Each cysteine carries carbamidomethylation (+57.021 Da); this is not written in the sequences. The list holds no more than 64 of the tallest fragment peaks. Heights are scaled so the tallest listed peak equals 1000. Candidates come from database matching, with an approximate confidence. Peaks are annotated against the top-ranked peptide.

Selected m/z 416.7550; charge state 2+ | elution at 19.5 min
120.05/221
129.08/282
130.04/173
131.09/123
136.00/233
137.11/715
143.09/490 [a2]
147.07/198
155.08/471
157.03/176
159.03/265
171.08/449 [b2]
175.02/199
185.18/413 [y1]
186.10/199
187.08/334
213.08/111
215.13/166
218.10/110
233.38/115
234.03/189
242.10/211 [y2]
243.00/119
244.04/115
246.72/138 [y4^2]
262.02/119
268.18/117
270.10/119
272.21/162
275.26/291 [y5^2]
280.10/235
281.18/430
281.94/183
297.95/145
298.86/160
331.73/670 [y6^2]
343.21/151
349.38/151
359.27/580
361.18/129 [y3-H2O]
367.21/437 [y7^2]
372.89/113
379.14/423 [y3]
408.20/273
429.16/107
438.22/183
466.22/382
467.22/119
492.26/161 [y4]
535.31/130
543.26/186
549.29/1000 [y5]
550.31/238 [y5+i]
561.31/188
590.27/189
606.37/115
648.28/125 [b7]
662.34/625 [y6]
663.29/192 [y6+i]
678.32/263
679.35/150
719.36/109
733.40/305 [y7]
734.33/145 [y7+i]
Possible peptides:
1. VALGIHGR[Label:13C(6)15N(4)] (high)
PTMs: a heavy SILAC label on R8
Explained intensity: 40%
Bond coverage: 7 of 7
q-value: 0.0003
Species: Saccharomyces cerevisiae
Measured neutral mass: 831.495 Da
Residues whose order the peaks leave open: none

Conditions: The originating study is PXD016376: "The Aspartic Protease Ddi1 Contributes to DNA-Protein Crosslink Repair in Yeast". Sample source (organism): Saccharomyces cerevisiae. Chromatin pellets in 8 M urea, reduced/alkylated, Benzonase plus LysC then trypsin digestion, C18 desalting; 50 cm C18 nano-LC (nLC1000) on Orbitrap Fusion, HCD/EThcD fragmentation, ion-trap MS/MS, SILAC quantification. Sample conditions: material: chromatin fraction. Proteolysis: trypsin. Instrument: Orbitrap Fusion, HCD. Fragment m/z values are accurate only to about 0.5.